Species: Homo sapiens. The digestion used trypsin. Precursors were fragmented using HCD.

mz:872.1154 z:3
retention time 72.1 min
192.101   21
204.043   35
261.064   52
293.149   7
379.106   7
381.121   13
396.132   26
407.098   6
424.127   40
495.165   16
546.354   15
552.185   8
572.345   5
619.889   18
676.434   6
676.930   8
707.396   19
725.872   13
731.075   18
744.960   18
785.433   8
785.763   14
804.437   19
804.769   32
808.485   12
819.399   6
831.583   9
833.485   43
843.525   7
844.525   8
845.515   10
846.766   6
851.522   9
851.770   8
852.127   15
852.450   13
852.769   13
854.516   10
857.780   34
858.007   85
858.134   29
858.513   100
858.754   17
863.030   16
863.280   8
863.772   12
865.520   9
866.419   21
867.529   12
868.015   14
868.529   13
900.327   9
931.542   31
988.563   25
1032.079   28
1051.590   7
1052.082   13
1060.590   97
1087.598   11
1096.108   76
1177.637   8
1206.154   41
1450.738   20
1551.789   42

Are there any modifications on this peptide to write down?
Yes, this peptide has carbamylation on the N-terminus and carbamidomethylation on C1.

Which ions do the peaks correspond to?
b1+: 204.043
b2+: 261.064
a3+: 396.132
b3+: 424.127
b4+: 495.165
y10++: 546.354
b5+: 552.185
y11++: 619.889
y12++: 676.434
y12++ isotope: 676.930
y20+++: 731.075
y13++: 744.960
y21+++: 785.433
y21+++ isotope: 785.763
y22+++: 804.437
y22+++ isotope: 804.769
y15++: 858.007
y15++ isotope: 858.513
b8+: 900.327
y16++: 931.542
y17++: 988.563
y18++: 1032.079
y19-H2O++: 1051.590
y19-NH3++: 1052.082
y19++: 1060.590
y20-NH3++: 1087.598
y20++: 1096.108
y21++: 1177.637
y22++: 1206.154

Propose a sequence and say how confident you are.
[Carbamyl]-C[Carbamidomethyl]GYAGSNFPEHIFPALVGRPIIR - 99%